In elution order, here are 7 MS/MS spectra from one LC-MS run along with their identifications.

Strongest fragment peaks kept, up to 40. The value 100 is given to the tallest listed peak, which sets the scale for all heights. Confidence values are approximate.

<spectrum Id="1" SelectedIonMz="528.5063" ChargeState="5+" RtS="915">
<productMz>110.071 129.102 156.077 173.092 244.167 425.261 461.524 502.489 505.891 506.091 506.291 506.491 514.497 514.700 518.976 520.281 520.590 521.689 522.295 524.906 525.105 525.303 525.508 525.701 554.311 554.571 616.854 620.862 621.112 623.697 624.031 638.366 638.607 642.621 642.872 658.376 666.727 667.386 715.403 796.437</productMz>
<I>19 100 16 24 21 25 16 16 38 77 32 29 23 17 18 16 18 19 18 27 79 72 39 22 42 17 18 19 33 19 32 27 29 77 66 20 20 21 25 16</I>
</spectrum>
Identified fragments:
m/z 425.261: y3 +HRL
m/z 554.311: y4 +E
m/z 667.386: y5 +L
m/z 796.437: y6 +E
m/z 623.697: y14^3
m/z 506.291: b9^2
m/z 524.906: p-18^5
m/z 525.105: p-17^5
m/z 110.071: immonium H
m/z 525.303: p-17^5+i
m/z 525.508: p-17^5+2i
m/z 624.031: y14^3+i
Peptide call: ASQRQAKIQRYKQKKELEHRL (confidence 0.90)

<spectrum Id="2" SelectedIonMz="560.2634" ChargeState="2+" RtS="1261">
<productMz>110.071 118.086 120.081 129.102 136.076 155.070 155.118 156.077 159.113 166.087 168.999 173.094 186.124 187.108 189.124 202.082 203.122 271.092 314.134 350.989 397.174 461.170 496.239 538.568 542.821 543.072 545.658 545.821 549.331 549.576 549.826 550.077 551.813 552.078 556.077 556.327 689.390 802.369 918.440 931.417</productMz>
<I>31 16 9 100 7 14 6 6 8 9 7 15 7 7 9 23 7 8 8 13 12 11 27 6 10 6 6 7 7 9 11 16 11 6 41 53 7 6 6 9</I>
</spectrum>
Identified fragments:
m/z 118.086: y1 +V
m/z 189.124: y2 +A
m/z 918.440: y8
m/z 202.082: b2 +SN
Peptide call: SNVDKEEEAV (confidence 0.90)

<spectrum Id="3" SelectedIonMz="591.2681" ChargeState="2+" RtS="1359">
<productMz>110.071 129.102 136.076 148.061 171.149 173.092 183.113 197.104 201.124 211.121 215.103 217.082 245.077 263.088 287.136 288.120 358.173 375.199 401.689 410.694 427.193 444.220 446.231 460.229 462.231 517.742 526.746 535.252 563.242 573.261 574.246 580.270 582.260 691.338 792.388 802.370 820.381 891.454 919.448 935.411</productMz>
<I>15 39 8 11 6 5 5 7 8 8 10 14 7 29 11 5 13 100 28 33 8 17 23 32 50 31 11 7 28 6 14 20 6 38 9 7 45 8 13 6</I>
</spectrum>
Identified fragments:
m/z 148.061: y1 +E
m/z 263.088: y2 +D
m/z 563.242: b5
m/z 691.338: b6 +K
m/z 820.381: b7 +E
m/z 410.694: b7^2
m/z 919.448: b8 +V
m/z 460.229: b8^2
m/z 517.742: b9^2 +D
m/z 245.077: y2-18
m/z 197.104: b2-17
m/z 802.370: b7-18
m/z 401.689: b7-18^2
m/z 535.252: a5
m/z 792.388: a7
m/z 891.454: a8
m/z 582.260: p-18^2
m/z 215.103: internal-VD
Peptide call: GRMSMKEVDE (confidence 0.99)

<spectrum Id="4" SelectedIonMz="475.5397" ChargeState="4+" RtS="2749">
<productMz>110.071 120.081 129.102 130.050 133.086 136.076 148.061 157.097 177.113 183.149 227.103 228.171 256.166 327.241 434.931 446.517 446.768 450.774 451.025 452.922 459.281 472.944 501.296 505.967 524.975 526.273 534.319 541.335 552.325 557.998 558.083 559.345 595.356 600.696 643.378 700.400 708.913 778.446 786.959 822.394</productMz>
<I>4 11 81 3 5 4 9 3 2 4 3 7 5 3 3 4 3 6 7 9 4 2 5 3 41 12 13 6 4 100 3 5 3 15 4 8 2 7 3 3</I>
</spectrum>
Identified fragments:
m/z 434.931: y12^3
m/z 708.913: y13^2 +N
m/z 472.944: y13^3
m/z 505.967: y14^3 +V
m/z 786.959: y15^2 +G
m/z 524.975: y15^3
m/z 557.998: y16^3 +V
m/z 600.696: y17^3 +K
m/z 450.774: y17^4
m/z 228.171: b2 +VK
m/z 327.241: b3 +V
m/z 541.335: y10-17^2
m/z 643.378: y12-17^2
m/z 700.400: y13-17^2
m/z 778.446: y15-17^2
m/z 129.102: internal-VG-28
m/z 157.097: internal-VG
m/z 256.166: internal-VGV
m/z 120.081: immonium F
m/z 451.025: y17^4+i
Peptide call: VKVGVNGFGRIGRLVTRA (confidence 0.90)

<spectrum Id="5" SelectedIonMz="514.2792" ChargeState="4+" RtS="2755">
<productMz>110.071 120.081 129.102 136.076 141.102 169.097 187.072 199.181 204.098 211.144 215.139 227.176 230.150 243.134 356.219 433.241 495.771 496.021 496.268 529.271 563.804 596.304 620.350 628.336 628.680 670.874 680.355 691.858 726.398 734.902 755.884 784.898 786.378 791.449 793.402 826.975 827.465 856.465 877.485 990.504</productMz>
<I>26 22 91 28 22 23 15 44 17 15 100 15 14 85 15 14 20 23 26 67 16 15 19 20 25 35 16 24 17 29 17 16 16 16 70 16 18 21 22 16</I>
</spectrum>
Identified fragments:
m/z 204.098: y2 +QG
m/z 433.241: y4 +TK
m/z 596.304: y5 +Y
m/z 793.402: y14^2
m/z 529.271: y14^3
m/z 243.134: b2 +IE
m/z 356.219: b3 +L
m/z 187.072: y2-17
m/z 215.139: a2
m/z 199.181: internal-LL-28
m/z 211.144: internal-LP
m/z 227.176: internal-LL
m/z 230.150: internal-TK
m/z 110.071: immonium H
m/z 136.076: immonium Y
Peptide call: IELLPEAQHKAEVYTKQG (confidence 0.90)

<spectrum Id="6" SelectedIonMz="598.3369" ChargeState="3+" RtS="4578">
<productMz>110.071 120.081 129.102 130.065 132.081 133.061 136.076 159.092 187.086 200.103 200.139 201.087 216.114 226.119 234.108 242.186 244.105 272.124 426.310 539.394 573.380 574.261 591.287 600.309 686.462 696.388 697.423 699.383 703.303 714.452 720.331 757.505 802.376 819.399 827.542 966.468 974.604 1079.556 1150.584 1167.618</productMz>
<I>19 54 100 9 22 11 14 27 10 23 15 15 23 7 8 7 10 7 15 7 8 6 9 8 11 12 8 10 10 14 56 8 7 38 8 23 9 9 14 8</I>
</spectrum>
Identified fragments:
m/z 714.452: y7
m/z 827.542: y8 +L
m/z 974.604: y9 +F
m/z 591.287: b5
m/z 720.331: b6 +E
m/z 819.399: b7 +V
m/z 966.468: b8 +F
m/z 1079.556: b9 +L
m/z 1150.584: b10 +A
m/z 696.388: b12^2 +KL
m/z 200.103: y2-18
m/z 201.087: y2-17
m/z 272.124: y3-17
m/z 697.423: y7-17
m/z 120.081: b2-18^2
m/z 574.261: b5-17
m/z 703.303: b6-17
m/z 802.376: b7-17
m/z 200.139: internal-AK
m/z 242.186: internal-KL
m/z 426.310: internal-LAKL
m/z 136.076: immonium Y
Peptide call: KQYGNEVFLAKLIAQA (confidence 0.90)

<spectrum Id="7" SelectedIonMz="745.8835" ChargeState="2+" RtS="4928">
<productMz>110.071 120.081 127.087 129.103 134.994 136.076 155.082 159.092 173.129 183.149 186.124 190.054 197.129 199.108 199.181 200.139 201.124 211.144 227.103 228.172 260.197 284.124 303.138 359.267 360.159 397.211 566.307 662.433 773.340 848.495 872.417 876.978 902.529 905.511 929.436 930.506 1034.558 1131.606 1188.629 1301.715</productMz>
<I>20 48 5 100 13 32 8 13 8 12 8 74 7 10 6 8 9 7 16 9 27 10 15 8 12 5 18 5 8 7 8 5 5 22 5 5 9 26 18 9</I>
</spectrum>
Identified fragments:
m/z 260.197: y2 +KL
m/z 359.267: y3 +V
m/z 848.495: y8
m/z 905.511: y9 +G
m/z 1034.558: y10 +E
m/z 1131.606: y11 +P
m/z 566.307: y11^2
m/z 1188.629: y12 +G
m/z 1301.715: y13 +L
m/z 190.054: b1 +(+42.01)-M(+15.99)
m/z 303.138: b2 +L
m/z 360.159: b3 +G
m/z 127.087: internal-GP-28
m/z 155.082: internal-GP
m/z 199.108: internal-PE-28
m/z 227.103: internal-PE
m/z 228.172: internal-VK
m/z 284.124: internal-GPE
m/z 397.211: internal-LGPE
m/z 120.081: immonium F
Peptide call: (+42.01)-M(+15.99)LGPEGGEGFVVKL (confidence 0.99)

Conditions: The study's record names Escherichia coli and Homo sapiens. The sample: strain: A549; material: cells. Protease digestion: not performed. The fragmentation method was HCD, and the measurements were made on Orbitrap Exploris 480.